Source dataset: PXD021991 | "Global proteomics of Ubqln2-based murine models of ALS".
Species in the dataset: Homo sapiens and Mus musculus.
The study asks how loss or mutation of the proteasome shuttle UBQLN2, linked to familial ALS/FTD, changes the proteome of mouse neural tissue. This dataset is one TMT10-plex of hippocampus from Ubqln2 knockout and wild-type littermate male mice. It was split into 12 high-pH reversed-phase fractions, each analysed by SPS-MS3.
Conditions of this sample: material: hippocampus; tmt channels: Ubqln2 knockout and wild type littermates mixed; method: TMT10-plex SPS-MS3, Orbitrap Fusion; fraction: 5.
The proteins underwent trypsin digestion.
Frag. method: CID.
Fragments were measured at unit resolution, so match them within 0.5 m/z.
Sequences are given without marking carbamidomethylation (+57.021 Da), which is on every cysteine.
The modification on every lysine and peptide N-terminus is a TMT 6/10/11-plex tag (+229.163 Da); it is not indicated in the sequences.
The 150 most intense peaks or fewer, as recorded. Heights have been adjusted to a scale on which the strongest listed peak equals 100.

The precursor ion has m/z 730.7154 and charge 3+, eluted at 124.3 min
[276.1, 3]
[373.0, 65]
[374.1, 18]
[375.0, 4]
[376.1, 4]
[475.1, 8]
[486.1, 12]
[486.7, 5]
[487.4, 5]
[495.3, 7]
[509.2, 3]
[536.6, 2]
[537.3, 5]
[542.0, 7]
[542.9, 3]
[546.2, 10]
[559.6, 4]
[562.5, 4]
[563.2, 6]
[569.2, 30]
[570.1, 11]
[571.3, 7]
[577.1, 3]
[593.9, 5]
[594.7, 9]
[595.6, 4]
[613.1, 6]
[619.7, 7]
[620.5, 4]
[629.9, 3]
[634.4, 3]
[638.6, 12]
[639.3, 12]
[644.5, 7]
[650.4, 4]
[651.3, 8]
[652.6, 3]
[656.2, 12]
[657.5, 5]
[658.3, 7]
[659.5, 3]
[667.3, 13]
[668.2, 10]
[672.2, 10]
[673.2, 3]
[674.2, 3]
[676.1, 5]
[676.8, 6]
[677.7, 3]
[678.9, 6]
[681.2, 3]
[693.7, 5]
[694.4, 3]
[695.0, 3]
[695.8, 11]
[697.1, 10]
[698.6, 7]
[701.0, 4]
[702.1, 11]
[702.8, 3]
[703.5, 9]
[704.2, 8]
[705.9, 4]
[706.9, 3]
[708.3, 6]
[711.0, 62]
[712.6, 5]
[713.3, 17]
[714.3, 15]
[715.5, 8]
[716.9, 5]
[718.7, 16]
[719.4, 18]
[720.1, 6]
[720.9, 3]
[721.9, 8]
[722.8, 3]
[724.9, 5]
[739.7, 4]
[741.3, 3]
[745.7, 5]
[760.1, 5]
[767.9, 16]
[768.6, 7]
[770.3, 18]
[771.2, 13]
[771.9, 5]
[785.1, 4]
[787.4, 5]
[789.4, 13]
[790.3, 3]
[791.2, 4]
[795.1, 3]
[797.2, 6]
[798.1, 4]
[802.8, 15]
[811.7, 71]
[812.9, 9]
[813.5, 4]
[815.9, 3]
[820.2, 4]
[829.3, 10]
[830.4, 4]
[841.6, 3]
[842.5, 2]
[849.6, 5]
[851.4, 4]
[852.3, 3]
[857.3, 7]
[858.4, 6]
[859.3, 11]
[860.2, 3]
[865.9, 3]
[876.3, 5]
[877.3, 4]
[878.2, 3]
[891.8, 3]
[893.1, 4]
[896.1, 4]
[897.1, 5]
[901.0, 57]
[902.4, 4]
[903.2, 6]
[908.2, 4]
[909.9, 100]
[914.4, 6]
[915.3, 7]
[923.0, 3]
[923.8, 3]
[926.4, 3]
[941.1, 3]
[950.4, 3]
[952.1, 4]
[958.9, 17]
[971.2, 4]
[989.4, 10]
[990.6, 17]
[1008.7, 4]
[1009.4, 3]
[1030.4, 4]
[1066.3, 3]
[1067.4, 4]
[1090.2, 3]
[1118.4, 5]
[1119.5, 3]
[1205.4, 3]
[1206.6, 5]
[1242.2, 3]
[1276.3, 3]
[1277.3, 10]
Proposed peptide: SMEVLSITDAGSGGSPVPTR
ID confidence: confident
PTMs: only the fixed ones
Calculated mass: 2189.1201 Da
Precursor error: +2.0 ppm
Share of listed intensity explained: 39%
Cleavages seen: 12 of 19
Protein: Serine/threonine-protein kinase BRSK1 (Brsk1, Q5RJI5)
Protein's organism: Mus musculus
Observed mass: 2189.124 Da
Order not fixed by the main ion series: S1-E3, V4-L5, T8-A10, P16-V17, T19-R20
Identified fragments: 276.1 y2, 373.0 y3, 374.1 y3 iso1, 569.2 y5, 570.1 y5 iso1, 577.1 b3, 638.6 b10 2+, 656.2 y6, 667.3 b11 2+, 711.0 b12 2+, 713.3 y7, 767.9 b14 2+, 770.3 y8, 789.4 b5, 790.3 b5 iso1, 811.7 b15 2+, 857.3 y9, 876.3 b6, 877.3 b6 iso1, 909.9 b17 2+, 914.4 y10, 989.4 b7